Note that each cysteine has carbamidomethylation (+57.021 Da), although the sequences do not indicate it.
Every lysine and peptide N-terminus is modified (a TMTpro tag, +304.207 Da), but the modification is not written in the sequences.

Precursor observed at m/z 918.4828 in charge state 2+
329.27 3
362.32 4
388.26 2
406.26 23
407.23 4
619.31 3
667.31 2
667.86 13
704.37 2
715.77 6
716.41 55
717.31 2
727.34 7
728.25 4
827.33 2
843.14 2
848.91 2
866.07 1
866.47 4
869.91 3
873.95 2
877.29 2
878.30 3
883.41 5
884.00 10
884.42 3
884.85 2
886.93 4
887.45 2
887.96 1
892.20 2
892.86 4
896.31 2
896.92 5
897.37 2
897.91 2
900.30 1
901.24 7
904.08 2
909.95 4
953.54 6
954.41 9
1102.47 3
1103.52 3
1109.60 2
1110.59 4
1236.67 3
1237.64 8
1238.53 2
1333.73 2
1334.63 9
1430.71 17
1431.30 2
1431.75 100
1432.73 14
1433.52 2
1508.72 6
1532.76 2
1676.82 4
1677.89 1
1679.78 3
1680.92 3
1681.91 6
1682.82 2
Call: TPPPWPEPTAEPGR (prob. 90%)
Molecular formula: C78[13C]7H127N19[15N]2O24
Calculated monoisotopic mass: 1834.9538 Da
Error: -1.5 ppm
Intensity explained: 20%
Cleavages seen: 6 of 13
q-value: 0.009
Source protein: Secreted protein (KY5_2687c, A0A291Q892)
Position in protein: 187-200
Protein's organism: Streptomyces formicae
Neutral mass: 1834.951 Da
Order not shown by the fragments: P4-W5, P6-E7, P8-E11, P12-R14
Marked peaks:
329.27 3 y3
362.32 4 unassigned
388.26 2 unassigned
406.26 23 b1
407.23 4 b1 isotope
619.31 3 unassigned
667.31 2 y12++
667.86 13 unassigned
704.37 2 unassigned
715.77 6 y13++
716.41 55 unassigned
717.31 2 unassigned
727.34 7 y7
728.25 4 y7 isotope
827.33 2 unassigned
843.14 2 unassigned
848.91 2 unassigned
866.07 1 unassigned
866.47 4 unassigned
869.91 3 unassigned
873.95 2 unassigned
877.29 2 unassigned
878.30 3 unassigned
883.41 5 b5
884.00 10 unassigned
884.42 3 unassigned
884.85 2 unassigned
886.93 4 unassigned
887.45 2 unassigned
887.96 1 unassigned
892.20 2 unassigned
892.86 4 unassigned
896.31 2 unassigned
896.92 5 unassigned
897.37 2 unassigned
897.91 2 unassigned
900.30 1 unassigned
901.24 7 unassigned
904.08 2 unassigned
909.95 4 unassigned
953.54 6 y9
954.41 9 unassigned
1102.47 3 unassigned
1103.52 3 unassigned
1109.60 2 b7
1110.59 4 unassigned
1236.67 3 y11
1237.64 8 unassigned
1238.53 2 unassigned
1333.73 2 unassigned
1334.63 9 unassigned
1430.71 17 y13
1431.30 2 unassigned
1431.75 100 unassigned
1432.73 14 unassigned
1433.52 2 unassigned
1508.72 6 unassigned
1532.76 2 unassigned
1676.82 4 unassigned
1677.89 1 unassigned
1679.78 3 unassigned
1680.92 3 unassigned
1681.91 6 unassigned
1682.82 2 unassigned

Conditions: Sample origin: Streptomyces formicae. Sample details: material: whole-cell biomass; medium: SFM agar; time: 5 days growth. Digestion of the proteins employed trypsin. Recorded with CID fragmentation (instrument: Orbitrap Eclipse). Fragment masses are of low resolution, good to about 0.5 m/z.